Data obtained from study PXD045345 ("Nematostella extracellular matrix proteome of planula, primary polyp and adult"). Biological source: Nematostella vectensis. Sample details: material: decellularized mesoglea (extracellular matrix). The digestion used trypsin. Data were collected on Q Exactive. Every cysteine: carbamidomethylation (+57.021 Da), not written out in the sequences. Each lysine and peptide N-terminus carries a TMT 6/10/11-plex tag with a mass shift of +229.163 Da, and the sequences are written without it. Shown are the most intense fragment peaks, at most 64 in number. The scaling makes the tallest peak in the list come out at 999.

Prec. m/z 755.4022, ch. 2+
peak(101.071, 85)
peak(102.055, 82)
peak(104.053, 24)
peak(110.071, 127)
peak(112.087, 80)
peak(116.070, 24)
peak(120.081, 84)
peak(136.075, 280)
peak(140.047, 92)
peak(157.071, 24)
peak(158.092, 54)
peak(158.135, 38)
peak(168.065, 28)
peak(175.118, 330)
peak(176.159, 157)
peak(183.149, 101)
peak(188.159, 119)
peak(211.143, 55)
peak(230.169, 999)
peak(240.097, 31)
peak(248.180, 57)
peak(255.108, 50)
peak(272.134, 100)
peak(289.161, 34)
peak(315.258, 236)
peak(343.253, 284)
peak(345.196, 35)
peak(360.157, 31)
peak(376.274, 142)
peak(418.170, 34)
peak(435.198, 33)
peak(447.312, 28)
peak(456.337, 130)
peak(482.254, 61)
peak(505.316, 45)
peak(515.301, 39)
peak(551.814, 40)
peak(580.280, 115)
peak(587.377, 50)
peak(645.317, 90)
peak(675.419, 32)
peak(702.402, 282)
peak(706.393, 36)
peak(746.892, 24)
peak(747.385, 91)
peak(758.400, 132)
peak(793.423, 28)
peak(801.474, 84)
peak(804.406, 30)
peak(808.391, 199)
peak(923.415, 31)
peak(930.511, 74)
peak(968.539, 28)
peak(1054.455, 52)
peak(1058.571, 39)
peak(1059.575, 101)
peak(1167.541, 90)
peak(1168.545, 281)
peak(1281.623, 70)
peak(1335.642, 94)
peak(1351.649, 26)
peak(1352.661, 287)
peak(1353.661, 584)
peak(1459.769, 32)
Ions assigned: 175.118 [y1], 289.161 [y2], 580.280 [y4], 808.391 [y6], 923.415 [y7], 1054.455 [y8], 1167.541 [y9], 343.253 [b1], 456.337 [b2], 587.377 [b3], 702.402 [b4], 801.474 [b5], 930.511 [b6], 1058.571 [b7], 158.092 [y1-NH3], 272.134 [y2-NH3], 435.198 [y3-NH3], 315.258 [a1], 360.157 [LMD internal], 101.071 [imm Q], 102.055 [imm E], 104.053 [imm M], 112.087 [imm R-NH3], 136.075 [imm Y], 230.169 [intact tag]
Proposed sequence: ILMDVEQYNR
P(correct): 99%
Alternative assignments: none
Modified residues: only the fixed ones; Formula: C63[13C]4H109N16[15N]O20S; Calculated mass: 1508.7860 Da; Mass error: +2.5 ppm; Intensity explained: 53%; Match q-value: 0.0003; Protein: Cilia- and flagella-associated protein 61 N-terminal domain-containing protein (NEMVEDRAFT_v1g245069, A7SG85); Taxon: Nematostella vectensis; Neutral mass: 1508.790 Da